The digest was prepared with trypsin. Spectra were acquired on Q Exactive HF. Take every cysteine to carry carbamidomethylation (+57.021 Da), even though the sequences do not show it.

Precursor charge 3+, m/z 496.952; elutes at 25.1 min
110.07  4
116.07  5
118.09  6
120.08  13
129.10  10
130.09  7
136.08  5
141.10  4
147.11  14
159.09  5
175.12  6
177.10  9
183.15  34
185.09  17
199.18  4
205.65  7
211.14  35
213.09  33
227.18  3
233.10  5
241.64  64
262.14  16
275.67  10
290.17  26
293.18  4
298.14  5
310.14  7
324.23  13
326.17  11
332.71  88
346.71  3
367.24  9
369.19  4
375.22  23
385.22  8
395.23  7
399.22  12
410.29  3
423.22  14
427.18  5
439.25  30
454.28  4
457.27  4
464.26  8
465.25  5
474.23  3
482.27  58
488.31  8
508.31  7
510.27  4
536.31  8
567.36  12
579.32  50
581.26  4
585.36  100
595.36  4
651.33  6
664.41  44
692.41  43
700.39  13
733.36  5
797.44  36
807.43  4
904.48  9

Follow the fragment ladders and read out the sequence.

Precursor at m/z 496.952 and 3+, hence neutral mass 1487.834 Da.

y ions in order from the C-terminus, measured from water plus a proton (19.018):
y1 147.11: +128.09 = K
y2 262.14: +115.03 = D
y3 375.22: +113.08 = L/I
y4 488.31: +113.09 = L/I
y5 585.36: +97.05 = P
y6 700.39: +115.03 = D
y7 797.44: +97.05 = P
Difference between MH+ and the last y ion: 691.40 = a stretch that the mass alone does not identify

The b series goes from the N-terminus, and its starting value is a proton (1.007):
b2 211.14: +210.13 = a gap that could be L/I + P
b3 367.24: +156.10 = R
b4 482.27: +115.03 = D
b5 579.32: +97.05 = P
b6 692.41: +113.09 = L/I
b8 904.48: +212.07 = a gap that could be D + P

Reading, N- to C-terminus: [210.13]RDPLPDPLLDK (unresolved stretches are given as masses). L = Leu or Ile.

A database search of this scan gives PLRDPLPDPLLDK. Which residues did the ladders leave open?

PL accounts for the 210.13 gap (calc. 210.137).
The whole peptide comes to 1487.835 Da, against 1487.834 measured.

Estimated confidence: 0.99
Peaks accounted for:
585.36 → y5
241.64 → b4++
482.27 → b4
579.32 → b5
664.41 → a6
692.41 → b6
797.44 → y7
211.14 → b2
183.15 → a2
213.09 → internal DP
439.25 → internal DPLL
290.17 → b5++
375.22 → y3
185.09 → internal DP-CO
262.14 → y2
147.11 → y1
423.22 → internal DPLP
700.39 → y6
324.23 → internal PLL
399.22 → y7++
326.17 → internal DPL
129.10 → y1-H2O
367.24 → b3
904.48 → b8
464.26 → b4-H2O
488.31 → y4
536.31 → internal PDPLL
385.22 → internal LRD
310.14 → internal PDP
130.09 → y1-NH3
175.12 → b3-H2O++
651.33 → internal PDPLLD
465.25 → b4-NH3
199.18 → internal LL-CO
369.19 → internal RDP
454.28 → a4
293.18 → y5++
227.18 → internal LL
346.71 → b6++